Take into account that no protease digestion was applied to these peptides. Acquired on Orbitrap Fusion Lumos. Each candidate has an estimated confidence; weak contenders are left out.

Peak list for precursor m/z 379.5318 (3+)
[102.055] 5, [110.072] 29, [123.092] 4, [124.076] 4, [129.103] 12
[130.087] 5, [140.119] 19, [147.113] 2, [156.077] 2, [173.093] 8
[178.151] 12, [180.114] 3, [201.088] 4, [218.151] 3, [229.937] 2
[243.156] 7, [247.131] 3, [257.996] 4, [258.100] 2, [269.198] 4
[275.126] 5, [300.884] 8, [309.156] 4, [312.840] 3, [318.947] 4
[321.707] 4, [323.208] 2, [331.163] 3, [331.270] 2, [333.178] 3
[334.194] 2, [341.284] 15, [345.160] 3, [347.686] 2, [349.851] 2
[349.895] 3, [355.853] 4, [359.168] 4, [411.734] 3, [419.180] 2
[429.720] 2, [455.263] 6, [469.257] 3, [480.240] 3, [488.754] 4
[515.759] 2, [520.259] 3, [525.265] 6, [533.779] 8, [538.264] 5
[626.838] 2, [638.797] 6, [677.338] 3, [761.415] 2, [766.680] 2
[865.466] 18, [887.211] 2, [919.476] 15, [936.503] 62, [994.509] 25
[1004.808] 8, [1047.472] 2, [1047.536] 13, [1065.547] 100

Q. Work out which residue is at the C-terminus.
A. Alanine, symbol A.

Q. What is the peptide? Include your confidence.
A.
#1 AENKRYREA, 99%

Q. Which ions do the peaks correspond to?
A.
102.055 immonium E
173.093 a2
201.088 b2
312.840 y7³⁺
347.686 y5²⁺
355.853 y8³⁺
411.734 y6²⁺
515.759 b8-NH3²⁺
538.264 y4
677.338 y5-NH3
919.476 y7-NH3
936.503 y7
1047.536 b8
1065.547 y8